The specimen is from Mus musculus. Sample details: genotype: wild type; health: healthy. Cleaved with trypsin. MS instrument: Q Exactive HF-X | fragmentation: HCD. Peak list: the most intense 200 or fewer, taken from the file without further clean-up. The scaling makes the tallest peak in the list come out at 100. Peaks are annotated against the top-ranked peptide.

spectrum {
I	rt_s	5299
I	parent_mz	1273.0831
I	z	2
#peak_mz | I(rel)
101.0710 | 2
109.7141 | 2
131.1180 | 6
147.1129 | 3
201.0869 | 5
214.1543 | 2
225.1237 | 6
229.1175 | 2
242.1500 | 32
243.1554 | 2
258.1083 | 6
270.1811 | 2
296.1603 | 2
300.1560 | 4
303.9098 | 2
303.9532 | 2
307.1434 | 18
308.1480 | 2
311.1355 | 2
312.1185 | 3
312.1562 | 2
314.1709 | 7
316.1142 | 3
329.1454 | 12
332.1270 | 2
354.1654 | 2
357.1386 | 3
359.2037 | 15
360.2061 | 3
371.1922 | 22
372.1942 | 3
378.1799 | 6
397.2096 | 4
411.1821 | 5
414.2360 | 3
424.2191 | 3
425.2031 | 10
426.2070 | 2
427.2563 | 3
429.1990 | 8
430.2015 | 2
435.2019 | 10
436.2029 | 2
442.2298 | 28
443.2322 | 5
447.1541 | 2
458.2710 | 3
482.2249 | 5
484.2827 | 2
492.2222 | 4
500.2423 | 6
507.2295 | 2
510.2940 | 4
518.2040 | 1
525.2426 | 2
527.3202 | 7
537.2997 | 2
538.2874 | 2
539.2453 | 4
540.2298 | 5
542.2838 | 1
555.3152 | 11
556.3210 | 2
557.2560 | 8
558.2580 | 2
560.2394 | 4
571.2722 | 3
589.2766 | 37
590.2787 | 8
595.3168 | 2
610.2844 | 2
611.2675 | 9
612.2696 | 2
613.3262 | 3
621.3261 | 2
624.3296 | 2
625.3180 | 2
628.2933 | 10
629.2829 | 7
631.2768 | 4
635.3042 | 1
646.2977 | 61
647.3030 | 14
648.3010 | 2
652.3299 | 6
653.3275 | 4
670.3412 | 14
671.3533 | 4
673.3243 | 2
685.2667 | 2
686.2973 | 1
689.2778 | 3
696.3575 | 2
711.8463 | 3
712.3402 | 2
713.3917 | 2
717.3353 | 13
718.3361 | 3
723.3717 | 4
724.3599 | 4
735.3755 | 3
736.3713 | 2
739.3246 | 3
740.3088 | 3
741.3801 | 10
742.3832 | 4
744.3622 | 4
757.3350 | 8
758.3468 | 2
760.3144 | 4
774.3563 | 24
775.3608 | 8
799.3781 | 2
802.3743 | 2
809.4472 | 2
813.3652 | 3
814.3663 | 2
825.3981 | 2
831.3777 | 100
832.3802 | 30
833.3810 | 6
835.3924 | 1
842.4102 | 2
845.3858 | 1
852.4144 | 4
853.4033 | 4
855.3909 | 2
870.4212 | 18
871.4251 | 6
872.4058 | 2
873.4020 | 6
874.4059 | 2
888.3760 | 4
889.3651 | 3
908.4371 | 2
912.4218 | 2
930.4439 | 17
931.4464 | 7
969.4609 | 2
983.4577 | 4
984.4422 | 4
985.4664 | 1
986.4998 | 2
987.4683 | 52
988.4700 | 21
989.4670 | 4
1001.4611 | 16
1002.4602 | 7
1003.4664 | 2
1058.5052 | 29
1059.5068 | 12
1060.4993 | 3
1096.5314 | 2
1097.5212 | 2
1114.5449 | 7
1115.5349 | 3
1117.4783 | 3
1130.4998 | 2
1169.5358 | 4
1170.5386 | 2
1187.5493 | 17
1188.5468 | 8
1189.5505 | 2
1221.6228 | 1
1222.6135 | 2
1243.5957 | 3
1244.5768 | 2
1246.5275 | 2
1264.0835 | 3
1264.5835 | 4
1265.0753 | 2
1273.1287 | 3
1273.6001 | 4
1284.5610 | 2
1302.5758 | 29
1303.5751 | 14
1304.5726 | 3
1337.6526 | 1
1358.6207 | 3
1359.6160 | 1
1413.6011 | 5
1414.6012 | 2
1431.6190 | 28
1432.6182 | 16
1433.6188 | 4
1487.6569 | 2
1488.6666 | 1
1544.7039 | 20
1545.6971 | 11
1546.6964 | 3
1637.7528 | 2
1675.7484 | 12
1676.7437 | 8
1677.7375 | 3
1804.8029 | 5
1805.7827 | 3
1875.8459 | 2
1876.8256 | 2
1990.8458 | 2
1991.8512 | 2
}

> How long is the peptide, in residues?
The peptide has 26 residues.

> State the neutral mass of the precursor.
2544.152 Da, obtained as 2 × (m/z − 1.00728).

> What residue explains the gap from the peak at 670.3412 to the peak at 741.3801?
It works out to 71.0389, which fits alanine (A) (residue mass 71.0371).

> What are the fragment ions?
147.11 [y1 +K], 307.14 [y2 +C[+57.0215]], 378.18 [y3 +A], 435.20 [y4 +G], 492.22 [y5 +G], 589.28 [y6 +P], 646.30 [y7 +G], 717.34 [y8 +A], 774.36 [y9 +G], 831.38 [y10 +G], 930.44 [y11 +V], 987.47 [y12 +G], 1058.51 [y13 +A], 1187.55 [y14 +E], 1302.58 [y15 +D], 1431.62 [y16 +E], 1544.70 [y17 +L], 1675.75 [y18 +M], 1990.85 [y21 +DAE], 242.15 [b2 +LQ], 371.19 [b3 +E], 442.23 [b4 +A], 555.32 [b5 +L], 670.34 [b6 +D], 741.38 [b7 +A], 870.42 [b8 +E], 1001.46 [b9 +M], 1114.54 [b10 +L], 1243.60 [b11 +E], 1358.62 [b12 +D], 1487.66 [b13 +E], 757.34 [y9-NH3], 1169.54 [y14-H2O], 1284.56 [y15-H2O], 1413.60 [y16-H2O], 225.12 [b2-NH3], 354.17 [b3-NH3], 424.22 [b4-H2O], 425.20 [b4-NH3], 537.30 [b5-H2O], 538.29 [b5-NH3], 652.33 [b6-H2O], 723.37 [b7-H2O], 852.41 [b8-H2O], 983.46 [b9-H2O], 984.44 [b9-NH3], 1096.53 [b10-H2O], 1097.52 [b10-NH3], 214.15 [a2], 414.24 [a4], 527.32 [a5], 1264.08 [prec-H2O++], 201.09 [int. EA], 229.12 [int. LD], 258.11 [int. QE], 296.16 [int. EAL-H2O], 300.16 [int. ALD], 311.14 [int. QEA-H2O], 314.17 [int. EAL], 316.11 [int. DAE], 329.15 [int. QEA], 332.13 [int. AEM], 429.20 [int. EALD], 447.15 [int. DAEM], 101.07 [imm Q], 243.16 [b2 M+1], 308.15 [y2 M+1], 372.19 [b3 M+1], 426.21 [b4-NH3 M+1], 430.20 [int. EALD M+1], 436.20 [y4 M+1], 443.23 [b4 M+1], 556.32 [b5 M+1], 590.28 [y6 M+1], 647.30 [y7 M+1], 648.30 [y7 M+2], 653.33 [b6-H2O M+1], 718.34 [y8 M+1], 742.38 [b7 M+1], 775.36 [y9 M+1], 832.38 [y10 M+1], 833.38 [y10 M+2], 871.43 [b8 M+1], 931.45 [y11 M+1], 988.47 [y12 M+1], 989.47 [y12 M+2], 1002.46 [b9 M+1], 1003.47 [b9 M+2], 1059.51 [y13 M+1], 1170.54 [y14-H2O M+1], 1188.55 [y14 M+1], 1189.55 [y14 M+2], 1264.58 [prec-H2O++ M+1], 1265.08 [prec-H2O++ M+2], 1303.58 [y15 M+1], 1304.57 [y15 M+2], 1359.62 [b12 M+1], 1414.60 [y16-H2O M+1], 1432.62 [y16 M+1], 1433.62 [y16 M+2], 1488.67 [b13 M+1], 1545.70 [y17 M+1], 1546.70 [y17 M+2], 1676.74 [y18 M+1], 1677.74 [y18 M+2], 1991.85 [y21 M+1]

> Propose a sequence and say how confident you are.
{"LQEALDAEMLEDEAGVGGAGPGGAC[+57.0215]K": 0.99}

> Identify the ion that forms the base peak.
m/z 831.3777 is y10: the last 10 residues (GGAGPGGACK), charge 1+.

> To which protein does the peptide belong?
Heterogeneous nuclear ribonucleoprotein U-like protein 2 (Hnrnpul2, Q00PI9), residues 33 to 58; the same sequence is also encoded elsewhere (other genes: 1).

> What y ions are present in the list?
y1, y2, y3, y4, y5, y6, y7, y8, y9, y10, y11, y12, y13, y14, y15, y16, y17, y18 and y21.

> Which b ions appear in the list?
b2, b3, b4, b5, b6, b7, b8, b9, b10, b11, b12 and b13.